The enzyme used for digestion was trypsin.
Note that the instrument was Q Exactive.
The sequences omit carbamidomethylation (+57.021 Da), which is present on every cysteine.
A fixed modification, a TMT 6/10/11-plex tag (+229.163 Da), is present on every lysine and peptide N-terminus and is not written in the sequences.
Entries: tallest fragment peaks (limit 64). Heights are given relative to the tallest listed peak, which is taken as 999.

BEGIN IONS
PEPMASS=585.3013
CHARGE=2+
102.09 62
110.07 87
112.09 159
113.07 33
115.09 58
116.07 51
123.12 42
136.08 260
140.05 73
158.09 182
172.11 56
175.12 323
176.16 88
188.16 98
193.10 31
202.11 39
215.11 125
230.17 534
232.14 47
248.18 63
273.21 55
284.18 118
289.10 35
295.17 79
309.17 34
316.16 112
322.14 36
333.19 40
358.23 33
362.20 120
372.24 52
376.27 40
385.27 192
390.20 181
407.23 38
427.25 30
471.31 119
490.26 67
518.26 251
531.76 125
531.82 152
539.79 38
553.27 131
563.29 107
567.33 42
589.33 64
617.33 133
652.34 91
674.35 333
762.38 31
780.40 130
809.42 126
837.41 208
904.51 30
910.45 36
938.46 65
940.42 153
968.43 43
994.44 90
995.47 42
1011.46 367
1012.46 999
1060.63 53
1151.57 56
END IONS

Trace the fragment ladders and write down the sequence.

Charge 2+ and m/z 585.3013 put the neutral mass of the precursor at 1168.588 Da.

y series | from C-terminus | start H2O + H+ (19.018):
y1 175.12: +156.10 = R
y2 232.14: +57.02 = G
y3 333.19: +101.05 = T
y5 553.27: +220.08 = a gap that fits G + Y (order open)
y6 652.34: +99.07 = V
y7 780.40: +128.06 = Q
Spacing between the final y ion and MH+: 389.20 = C(+57.02) with the terminal +229.16

b-ion series, N-terminus onward, starting at 1.007 (a proton):
b1 390.20: +389.19 = C(+57.02) with the terminal +229.16
b2 518.26: +128.06 = Q
b3 617.33: +99.07 = V
b4 674.35: +57.02 = G
b5 837.41: +163.06 = Y
b6 938.46: +101.05 = T
b7 995.47: +57.01 = G
Last b -> MH+ - H2O (whole peptide): 156.11 = R

The peptide matched here is CQVGYTGR; its mass is calculated as 1168.586 Da.

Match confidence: high
Peaks accounted for: 230.17 (intact tag) | 674.35 (b4) | 175.12 (y1) | 136.08 (immonium Y) | 518.26 (b2) | 837.41 (b5) | 158.09 (y1-NH3) | 390.20 (b1) | 112.09 (immonium R-NH3) | 617.33 (b3) | 553.27 (y5) | 780.40 (y7) | 809.42 (a5) | 215.11 (y2-NH3) | 362.20 (a1) | 316.16 (y3-NH3) | 652.34 (y6) | 490.26 (a2) | 938.46 (b6) | 589.33 (a3) | 232.14 (y2) | 995.47 (b7) | 333.19 (y3) | 322.14 (internal GYT) | 762.38 (y7-H2O)